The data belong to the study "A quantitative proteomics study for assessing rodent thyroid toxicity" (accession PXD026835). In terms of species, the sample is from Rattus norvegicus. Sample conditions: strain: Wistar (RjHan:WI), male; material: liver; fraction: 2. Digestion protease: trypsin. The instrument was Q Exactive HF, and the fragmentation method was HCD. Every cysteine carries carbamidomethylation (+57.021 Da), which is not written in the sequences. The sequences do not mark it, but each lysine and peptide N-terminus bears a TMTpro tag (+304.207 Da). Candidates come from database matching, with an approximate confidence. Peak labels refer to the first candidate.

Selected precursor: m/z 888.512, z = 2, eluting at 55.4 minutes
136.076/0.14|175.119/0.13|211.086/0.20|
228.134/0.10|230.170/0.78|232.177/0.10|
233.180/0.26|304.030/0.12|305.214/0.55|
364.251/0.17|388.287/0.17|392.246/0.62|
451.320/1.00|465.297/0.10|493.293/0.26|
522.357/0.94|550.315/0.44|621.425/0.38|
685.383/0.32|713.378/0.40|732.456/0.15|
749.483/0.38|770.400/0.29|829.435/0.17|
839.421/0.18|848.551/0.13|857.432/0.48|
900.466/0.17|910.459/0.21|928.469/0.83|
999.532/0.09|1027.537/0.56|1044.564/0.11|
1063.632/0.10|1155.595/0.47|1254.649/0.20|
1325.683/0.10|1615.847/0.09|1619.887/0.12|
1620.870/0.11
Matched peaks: y1 = 451.320, y2 = 522.357, y3 = 621.425, y4 = 749.483, y5 = 848.551, b1 = 392.246, b2 = 493.293, b3 = 550.315, b4 = 713.378, b5 = 770.400, b6 = 857.432, b7 = 928.469, b8 = 1027.537, b9 = 1155.595, y4-NH3 = 732.456, b6-H2O = 839.421, b7-H2O = 910.459, a1 = 364.251, a2 = 465.297, a4 = 685.383, a6 = 829.435, int VQ = 228.134, Imm-Y = 136.076, cleaved tag = 305.214
Rank 1: STGYGSAVQVAK
Match confidence: high
Not ruled out: nothing close
Mods: only the fixed ones
Intensity explained: 76%
Observed mass: 1775.009 Da
Termini: one end was not made by the enzyme
Order taken from the database: none